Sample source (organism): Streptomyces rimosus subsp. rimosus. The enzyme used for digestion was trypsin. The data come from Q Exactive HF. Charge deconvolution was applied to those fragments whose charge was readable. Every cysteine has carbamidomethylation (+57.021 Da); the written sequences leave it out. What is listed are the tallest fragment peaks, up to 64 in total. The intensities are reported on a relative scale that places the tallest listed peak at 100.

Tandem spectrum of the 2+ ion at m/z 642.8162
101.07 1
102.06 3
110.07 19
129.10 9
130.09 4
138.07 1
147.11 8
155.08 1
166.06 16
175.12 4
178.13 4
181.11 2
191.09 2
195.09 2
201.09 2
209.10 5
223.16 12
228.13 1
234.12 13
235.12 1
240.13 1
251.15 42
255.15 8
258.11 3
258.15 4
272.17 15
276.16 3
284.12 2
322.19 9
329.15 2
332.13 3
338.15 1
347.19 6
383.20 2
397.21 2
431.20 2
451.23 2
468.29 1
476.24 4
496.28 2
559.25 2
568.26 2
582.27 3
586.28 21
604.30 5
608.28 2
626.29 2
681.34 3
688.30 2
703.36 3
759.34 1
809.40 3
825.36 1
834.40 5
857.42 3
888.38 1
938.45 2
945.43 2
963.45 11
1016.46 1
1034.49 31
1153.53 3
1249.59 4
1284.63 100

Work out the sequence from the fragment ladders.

For the precursor at m/z 642.8162 in charge state 2+, the neutral mass is 1283.618 Da.

y series, reading in from the C-terminus, initial value water plus a proton (19.018):
y1 147.11: +128.09 = K
y2 276.16: +129.05 = E
y3 347.19: +71.03 = A
y4 476.24: +129.05 = E
y5 604.30: +128.06 = Q
y6 703.36: +99.06 = V
y7 834.40: +131.04 = M
y8 963.45: +129.05 = E
y9 1034.49: +71.04 = A
From the end of the y ladder to the whole peptide (MH+): 250.14 = tentatively H + L/I, order unknown

Take a proton (1.007) as the start and read the b series from the N-terminus:
b2 251.15: +250.14 = tentatively H + L/I, order unknown
b3 322.19: +71.04 = A
b4 451.23: +129.04 = E
b5 582.27: +131.04 = M
b6 681.34: +99.07 = V
b7 809.40: +128.06 = Q
b8 938.45: +129.05 = E
From the end of the b ladder to the whole peptide (MH+, less water): 328.16 = an open gap

What the steps support is <250.14>AEMVQEAEK; they leave the rest open.

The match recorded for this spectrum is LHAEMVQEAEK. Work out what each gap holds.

The gap of 250.14 is LH, calculated 250.143.
Whole peptide: calculated 1283.618 Da, measured 1283.618.

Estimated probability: 0.99
Fragment annotation: 147.11 -> y1; 276.16 -> y2; 347.19 -> y3; 476.24 -> y4; 604.30 -> y5; 703.36 -> y6; 834.40 -> y7; 963.45 -> y8; 1034.49 -> y9; 586.28 -> y10^2+; 251.15 -> b2; 322.19 -> b3; 451.23 -> b4; 582.27 -> b5; 681.34 -> b6; 809.40 -> b7; 938.45 -> b8; 129.10 -> y1-18; 130.09 -> y1-17; 258.15 -> y2-18; 945.43 -> y8-18; 1153.53 -> y10-18; 223.16 -> a2; 1284.63 -> parent; 181.11 -> internal HA-28; 201.09 -> internal AE; 209.10 -> internal HA; 228.13 -> internal VQ; 258.11 -> internal QE; 329.15 -> internal QEA; 332.13 -> internal AEM; 338.15 -> internal HAE; 431.20 -> internal AEMV; 101.07 -> Q immonium; 102.06 -> E immonium; 110.07 -> H immonium